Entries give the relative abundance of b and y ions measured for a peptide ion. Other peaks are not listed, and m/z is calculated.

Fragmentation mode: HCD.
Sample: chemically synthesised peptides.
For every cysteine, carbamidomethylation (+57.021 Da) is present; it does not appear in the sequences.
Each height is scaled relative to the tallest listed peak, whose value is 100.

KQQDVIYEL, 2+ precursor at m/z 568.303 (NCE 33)
[712.399, 100] b6+; [599.315, 53] b5+; [132.102, 42] y1+;
[875.462, 37] b7+; [500.246, 16] b4+; [1004.505, 13] b8+;
[261.145, 9] y2+; [424.208, 7] y3+; [385.219, 6] b3+;
[257.161, 5] b2+; [438.235, 2] b7++

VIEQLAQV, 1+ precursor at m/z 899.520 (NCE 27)
[583.345, 100] b5+; [654.382, 100] b6+; [470.261, 98] b4+;
[782.441, 62] b7+; [213.160, 24] b2+; [558.325, 19] y5+;
[342.202, 17] b3+; [246.145, 15] y2+; [430.266, 12] y4+;
[800.451, 12] y7+; [317.182, 10] y3+; [687.367, 8] y6+

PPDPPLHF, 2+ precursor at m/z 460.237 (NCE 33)
[610.335, 100] y5+; [617.329, 49] b6+; [303.145, 25] y2+;
[310.140, 22] b3+; [166.086, 14] y1+; [411.711, 13] y7++;
[305.671, 10] y5++; [513.282, 10] y4+; [407.193, 7] b4+;
[822.414, 7] y7+; [377.698, 6] b7++; [195.113, 4] b2+;
[725.362, 3] y6+; [754.388, 3] b7+; [257.145, 2] y4++;
[416.229, 1] y3+; [504.245, 1] b5+

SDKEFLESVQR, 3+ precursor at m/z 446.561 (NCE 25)
[489.278, 100] y4+; [618.321, 66] y5+; [607.272, 57] b5+;
[303.178, 33] y2+; [720.356, 26] b6+; [402.246, 20] y3+;
[175.119, 11] y1+; [460.204, 8] b4+; [568.309, 8] y9++;
[245.143, 7] y4++; [203.066, 5] b2+; [849.399, 5] b7+;
[201.627, 4] y3++; [360.682, 4] b6++; [331.161, 3] b3+;
[425.203, 3] b7++; [625.822, 3] y10++; [731.405, 3] y6+;
[304.140, 2] b5++; [936.431, 2] b8+; [309.664, 1] y5++;
[468.719, 1] b8++

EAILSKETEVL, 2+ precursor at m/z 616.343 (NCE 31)
[201.087, 100] b2+; [132.102, 69] y1+; [1001.515, 68] b9+;
[805.430, 48] y7+; [314.171, 47] b3+; [231.170, 45] y2+;
[918.514, 35] y8+; [718.398, 18] y6+; [771.425, 17] b7+;
[872.472, 14] b8+; [1031.598, 11] y9+; [427.255, 10] b4+;
[1100.583, 9] b10+

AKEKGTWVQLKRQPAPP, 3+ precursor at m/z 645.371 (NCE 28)
[665.373, 100] y6+; [867.986, 57] y15++; [739.417, 43] y13++;
[793.468, 43] y7+; [803.465, 43] y14++; [200.139, 29] b2+;
[329.182, 29] b3+; [635.369, 29] b11++; [906.552, 29] y8+;
[1028.552, 29] b9+; [1034.611, 29] y9+; [514.780, 14] b9++;
[571.322, 14] b10++; [900.494, 14] b8+; [1141.636, 14] b10+